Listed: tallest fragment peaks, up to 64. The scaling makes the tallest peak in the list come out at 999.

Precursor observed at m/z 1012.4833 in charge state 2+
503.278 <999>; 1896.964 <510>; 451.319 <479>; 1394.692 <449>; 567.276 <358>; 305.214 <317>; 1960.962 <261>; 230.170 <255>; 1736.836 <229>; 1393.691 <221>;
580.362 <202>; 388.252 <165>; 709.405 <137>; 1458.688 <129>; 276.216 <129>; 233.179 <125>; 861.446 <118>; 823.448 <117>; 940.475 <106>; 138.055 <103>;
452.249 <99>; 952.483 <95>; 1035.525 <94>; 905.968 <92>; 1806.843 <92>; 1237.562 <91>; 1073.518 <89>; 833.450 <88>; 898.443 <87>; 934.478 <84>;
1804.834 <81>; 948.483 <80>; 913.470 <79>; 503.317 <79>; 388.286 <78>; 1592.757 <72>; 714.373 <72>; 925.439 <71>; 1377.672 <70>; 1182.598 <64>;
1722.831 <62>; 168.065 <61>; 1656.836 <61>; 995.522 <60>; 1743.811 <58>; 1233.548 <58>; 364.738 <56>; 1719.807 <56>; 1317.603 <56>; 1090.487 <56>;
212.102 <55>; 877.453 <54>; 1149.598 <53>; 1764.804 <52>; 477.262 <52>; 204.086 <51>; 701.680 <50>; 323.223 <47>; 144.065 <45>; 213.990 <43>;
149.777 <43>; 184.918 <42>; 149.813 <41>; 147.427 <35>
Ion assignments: y1 = 451.319, y2 = 580.362, y3 = 709.405, y4 = 823.448, y5 = 952.483, b1 = 452.249, b2 = 567.276, b5 = 925.439, y5-H2O = 934.478, y6-CH4SO = 1035.525, y7-CH4SO = 1182.598, y9-CH4SO = 1393.691, b2-CH4SO = 503.278, b4-CH4SO = 714.373, b5-CH4SO = 861.446, intact tag = 305.214
Candidate sequences:
  (+304.21)-M(+15.99)DPNFM(+15.99)ENEEK(+304.21) (confident)
Calculated monoisotopic mass: 2022.9524 Da; Bond coverage: 8 of 10; Measured neutral mass: 2022.952 Da; Order taken from the database: P3-F5

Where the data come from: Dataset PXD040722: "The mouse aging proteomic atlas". Sample: Mus musculus. Sample conditions: strain: C57BL/6J; genotype: wild type; mixed in run: ages 6, 15, 24 and 30 months. The proteins were cleaved with trypsin. Note that the instrument was Orbitrap Fusion Lumos.